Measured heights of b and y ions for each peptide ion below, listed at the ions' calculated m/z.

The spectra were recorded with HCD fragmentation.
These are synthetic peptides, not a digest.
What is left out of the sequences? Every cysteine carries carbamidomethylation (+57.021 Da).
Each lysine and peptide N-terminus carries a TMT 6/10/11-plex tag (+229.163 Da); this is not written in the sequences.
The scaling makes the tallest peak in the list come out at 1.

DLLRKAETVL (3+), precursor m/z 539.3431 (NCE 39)
132.102 / 0.39 (y1)
231.170 / 0.25 (y2)
332.218 / 0.02 (y3)
345.197 / 1.00 (b1)
364.237 / 0.18 (b4^2)
458.281 / 0.60 (b2)
523.332 / 0.08 (y7^2)
542.866 / 0.04 (b5^2)
571.365 / 0.27 (b3)
579.874 / 0.35 (y8^2)
636.416 / 0.90 (y9^2)
642.906 / 0.20 (b7^2)
693.429 / 0.18 (b8^2)
727.466 / 0.07 (b4)
742.964 / 0.04 (b9^2)
889.556 / 0.04 (y6)

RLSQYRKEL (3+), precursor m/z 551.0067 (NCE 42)
132.102 / 0.15 (y1)
193.639 / 0.19 (b1^2)
293.697 / 0.11 (b3^2)
357.727 / 0.11 (b4^2)
386.271 / 0.59 (b1)
387.755 / 0.11 (y4^2)
469.287 / 0.22 (y5^2)
517.309 / 0.74 (b6^2)
533.316 / 0.11 (y6^2)
576.832 / 0.56 (y7^2)
586.387 / 0.30 (b3)
618.402 / 1.00 (y3)
633.374 / 0.81 (y8^2)
714.446 / 0.22 (b4)
877.509 / 0.19 (b5)
1033.610 / 0.22 (b6)

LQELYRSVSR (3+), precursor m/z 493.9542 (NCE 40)
175.119 / 0.55 (y1)
262.151 / 0.11 (y2)
302.680 / 0.03 (y5^2)
343.254 / 0.39 (b1)
361.219 / 0.10 (y3)
384.212 / 0.05 (y6^2)
440.754 / 0.33 (y7^2)
448.251 / 0.52 (y4)
471.313 / 0.57 (b2)
505.275 / 0.06 (y8^2)
516.806 / 0.18 (b6^2)
560.322 / 0.15 (b7^2)
569.304 / 0.22 (y9^2)
600.355 / 1.00 (b3)
604.353 / 0.01 (y5)
609.856 / 0.06 (b8^2)
653.372 / 0.18 (b9^2)
713.440 / 0.31 (b4)
767.416 / 0.02 (y6)
876.503 / 0.08 (b5)
1009.543 / 0.01 (y8)
1032.604 / 0.01 (b6)